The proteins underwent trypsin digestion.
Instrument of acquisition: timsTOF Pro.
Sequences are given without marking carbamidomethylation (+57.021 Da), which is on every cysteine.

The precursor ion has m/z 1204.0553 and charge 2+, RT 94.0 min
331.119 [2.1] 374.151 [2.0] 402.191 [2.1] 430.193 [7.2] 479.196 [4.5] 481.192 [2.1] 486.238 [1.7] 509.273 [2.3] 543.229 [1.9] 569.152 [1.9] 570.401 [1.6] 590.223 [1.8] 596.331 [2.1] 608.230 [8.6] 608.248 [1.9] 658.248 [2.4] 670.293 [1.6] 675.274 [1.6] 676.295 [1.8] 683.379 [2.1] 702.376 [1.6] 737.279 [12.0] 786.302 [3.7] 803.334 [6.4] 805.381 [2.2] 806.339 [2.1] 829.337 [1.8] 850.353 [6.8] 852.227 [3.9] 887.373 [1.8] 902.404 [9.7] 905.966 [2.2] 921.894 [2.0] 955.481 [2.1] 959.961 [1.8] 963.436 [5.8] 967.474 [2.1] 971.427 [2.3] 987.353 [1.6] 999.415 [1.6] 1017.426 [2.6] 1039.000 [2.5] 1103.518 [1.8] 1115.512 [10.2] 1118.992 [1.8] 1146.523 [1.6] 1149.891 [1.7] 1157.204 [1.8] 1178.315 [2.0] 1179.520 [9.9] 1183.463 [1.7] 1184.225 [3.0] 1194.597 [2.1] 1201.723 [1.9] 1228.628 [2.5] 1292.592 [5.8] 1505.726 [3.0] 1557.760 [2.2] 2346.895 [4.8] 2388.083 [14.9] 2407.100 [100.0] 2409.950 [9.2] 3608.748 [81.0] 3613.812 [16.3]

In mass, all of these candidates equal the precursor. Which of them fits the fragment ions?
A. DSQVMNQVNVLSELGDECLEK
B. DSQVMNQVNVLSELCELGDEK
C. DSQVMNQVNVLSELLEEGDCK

C - DSQVMNQVNVLSELLEEGDCK. Matched b and y ions per candidate: 14 for A, 14 for B and 17 for C.

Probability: 99%
Peak assignments:
precursor: 2407.100
y(6): 737.279
b(10): 1115.512
y(10): 1179.520
b(8): 902.404
y(5): 608.230
b(4): 430.193
y(7): 850.353
b(7): 803.334
y(8): 963.436
y(11): 1292.592
y(4): 479.196
b(7)-NH3: 786.302
y(13): 1505.726
y(18)++: 1039.000
b(6)-NH3: 658.248
b(14): 1557.760
b(3): 331.119
internal MNQ: 374.151
b(5)-H2O: 543.229
y(5)-H2O: 590.223
b(6): 675.274
b(9)-NH3: 999.415
y(20)++: 1146.523